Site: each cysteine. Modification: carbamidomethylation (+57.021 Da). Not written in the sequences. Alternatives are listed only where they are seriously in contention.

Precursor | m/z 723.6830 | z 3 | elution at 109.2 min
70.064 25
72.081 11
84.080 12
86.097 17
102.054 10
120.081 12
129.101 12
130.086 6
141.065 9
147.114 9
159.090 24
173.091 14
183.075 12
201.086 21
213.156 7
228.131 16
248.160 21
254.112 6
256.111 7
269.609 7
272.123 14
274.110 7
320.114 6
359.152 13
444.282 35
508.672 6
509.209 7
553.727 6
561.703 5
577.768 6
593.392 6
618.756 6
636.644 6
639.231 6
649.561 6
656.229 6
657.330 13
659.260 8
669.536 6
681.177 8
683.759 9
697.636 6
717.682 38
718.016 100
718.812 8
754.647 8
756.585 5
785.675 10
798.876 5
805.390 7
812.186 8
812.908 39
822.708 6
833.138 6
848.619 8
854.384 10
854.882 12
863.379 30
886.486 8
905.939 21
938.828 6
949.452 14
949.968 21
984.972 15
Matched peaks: 147.114 = y1; 248.160 = y2; 444.282 = y4; 812.908 = y15 2+; 905.939 = y16 2+; 949.452 = y17 2+; 984.972 = y18 2+; 201.086 = b2; 272.123 = b3; 359.152 = b4; 129.101 = y1-H2O; 130.086 = y1-NH3; 183.075 = b2-H2O; 254.112 = b3-H2O; 102.054 = a1; 173.091 = a2; 717.682 = precursor-H2O 3+; 718.016 = precursor-NH3 3+; 70.064 = P immonium; 72.081 = V immonium; 84.080 = K-NH3 immonium; 86.097 = L/I immonium; 159.090 = W immonium
Proposed peptides: {"EAASWPAGGWALLVYDPVTK with a calcium ion in place of two protons (+37.947 Da); the site is not settled": 0.40}
Precursor neutral mass: 2168.027 Da

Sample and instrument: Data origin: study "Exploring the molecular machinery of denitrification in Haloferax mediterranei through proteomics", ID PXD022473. In terms of species, the sample is from Haloferax mediterranei ATCC 33500. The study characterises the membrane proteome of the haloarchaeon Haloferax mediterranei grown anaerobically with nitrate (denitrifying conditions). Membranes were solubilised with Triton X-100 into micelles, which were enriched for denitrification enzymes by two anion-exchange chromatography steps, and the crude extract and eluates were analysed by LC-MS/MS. Conditions of this sample: strain: R-4 (ATCC 33500); material: membrane fraction (detergent micelles); genotype: wild type; treatment: anaerobic with 50 mM nitrate (denitrifying); time: 6 days anaerobic incubation; medium: 20% salt water with 0.5% yeast extract; extract: Triton X-100 solubilised membrane proteins; method: reversed-phase peptide LC, positive ESI QTOF, Auto MS/MS. The proteins had been digested by trypsin. Method used for fragmentation: CID.